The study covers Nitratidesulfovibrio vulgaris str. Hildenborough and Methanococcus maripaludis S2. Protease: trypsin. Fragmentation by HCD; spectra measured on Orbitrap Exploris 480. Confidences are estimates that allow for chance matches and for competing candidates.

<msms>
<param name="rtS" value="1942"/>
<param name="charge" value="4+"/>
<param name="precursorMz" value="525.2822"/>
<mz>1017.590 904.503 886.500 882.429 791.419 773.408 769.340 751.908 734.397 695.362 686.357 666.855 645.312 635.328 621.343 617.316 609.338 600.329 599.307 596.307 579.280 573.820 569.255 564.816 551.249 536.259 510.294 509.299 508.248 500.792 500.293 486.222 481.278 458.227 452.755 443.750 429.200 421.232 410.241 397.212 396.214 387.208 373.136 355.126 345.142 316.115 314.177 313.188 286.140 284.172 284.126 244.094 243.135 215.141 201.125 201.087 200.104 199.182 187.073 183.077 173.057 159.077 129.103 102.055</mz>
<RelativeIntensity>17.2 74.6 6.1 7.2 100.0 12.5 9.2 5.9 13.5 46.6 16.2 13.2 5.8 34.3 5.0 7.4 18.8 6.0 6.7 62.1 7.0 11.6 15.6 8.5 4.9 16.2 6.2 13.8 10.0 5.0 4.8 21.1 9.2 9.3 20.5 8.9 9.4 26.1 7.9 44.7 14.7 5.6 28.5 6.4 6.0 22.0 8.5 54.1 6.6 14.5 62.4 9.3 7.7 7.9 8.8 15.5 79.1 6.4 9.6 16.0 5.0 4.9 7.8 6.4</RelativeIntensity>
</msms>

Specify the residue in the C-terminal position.
Lysine (K).

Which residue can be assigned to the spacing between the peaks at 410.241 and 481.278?
The observed gap, 71.037, agrees with the residue mass of alanine (A), 71.037.

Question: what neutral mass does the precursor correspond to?
Applying (m/z − 1.00728) × 4 yields 2097.100 Da.

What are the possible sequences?
AQLPADLGDAEILGVVDHHK, probability 99%

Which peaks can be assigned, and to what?
791.419  y7
200.104  b2
904.503  y8
284.126  int. PAD
596.307  b6
313.188  b3
695.362  y13(2+)
397.212  int. LPAD
635.328  y5
373.136  int. GDAE
421.232  y3
316.115  int. DAE
452.755  y8(2+)
609.338  y11(2+)
1017.590  y9
686.357  y13-H2O(2+)
536.259  y4
183.077  b2-NH3
569.255  int. PADLGD
201.087  int. AE
396.214  y7(2+)
284.172  y2
509.299  y9(2+)
734.397  y6
666.855  y12(2+)
773.408  y7-H2O
573.820  y10(2+)
187.073  int. AD
429.200  int. DAEI
244.094  int. GDA
481.278  b5
443.750  y8-H2O(2+)
564.816  y10-H2O(2+)
215.141  int. EI-CO
410.241  b4
129.103  y1-H2O
243.135  int. EI
617.316  y5-H2O
579.280  b6-NH3
286.140  int. DLG
102.055  immonium E
886.500  y8-H2O
600.329  y11-H2O(2+)
751.908  y14(2+)
387.208  y7-H2O(2+)
173.057  int. GD
500.792  y9-H2O(2+) 13C
159.077  int. AD-CO
500.293  y9-H2O(2+)

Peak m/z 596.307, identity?
The peak at m/z 596.307 is the ion b6, which here means the first 6 residues (AQLPAD), charge 1+.

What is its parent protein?
inorganic diphosphatase (ppaC, Q72BJ9, Nitratidesulfovibrio vulgaris), residues 77 to 96.